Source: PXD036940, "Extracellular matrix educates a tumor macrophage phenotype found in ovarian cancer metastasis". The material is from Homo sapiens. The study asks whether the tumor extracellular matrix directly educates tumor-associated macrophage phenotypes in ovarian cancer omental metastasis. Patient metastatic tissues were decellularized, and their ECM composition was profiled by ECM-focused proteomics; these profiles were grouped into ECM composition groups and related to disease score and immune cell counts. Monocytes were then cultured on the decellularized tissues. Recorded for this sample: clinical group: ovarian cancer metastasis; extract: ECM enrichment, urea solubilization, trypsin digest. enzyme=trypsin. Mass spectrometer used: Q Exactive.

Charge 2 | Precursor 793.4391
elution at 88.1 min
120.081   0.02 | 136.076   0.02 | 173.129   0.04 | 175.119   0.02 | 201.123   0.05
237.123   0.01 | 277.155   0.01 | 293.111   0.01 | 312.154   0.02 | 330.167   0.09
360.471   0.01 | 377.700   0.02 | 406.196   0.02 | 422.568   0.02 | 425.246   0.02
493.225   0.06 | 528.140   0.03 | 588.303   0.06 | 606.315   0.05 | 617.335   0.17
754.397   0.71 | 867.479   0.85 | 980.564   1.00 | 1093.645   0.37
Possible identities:
- SLEYLLLHSNQLR	very high, 99%
Formula: C71H116N20O21
Calculated monoisotopic mass: 1584.8624 Da
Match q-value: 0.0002
Protein: Podocan (PODN, Q7Z5L7)
Organism: Homo sapiens
Precursor neutral mass: 1584.864 Da
Labelled peaks:
175.119 y(1)
617.335 y(5)
754.397 y(6)
377.700 y(6)^2+
867.479 y(7)
980.564 y(8)
1093.645 y(9)
201.123 b(2)
330.167 b(3)
493.225 b(4)
606.315 b(5)
312.154 b(3)-H2O
588.303 b(5)-H2O
173.129 a(2)
277.155 int. YL
293.111 int. EY
406.196 int. LEY
136.076 Imm-Y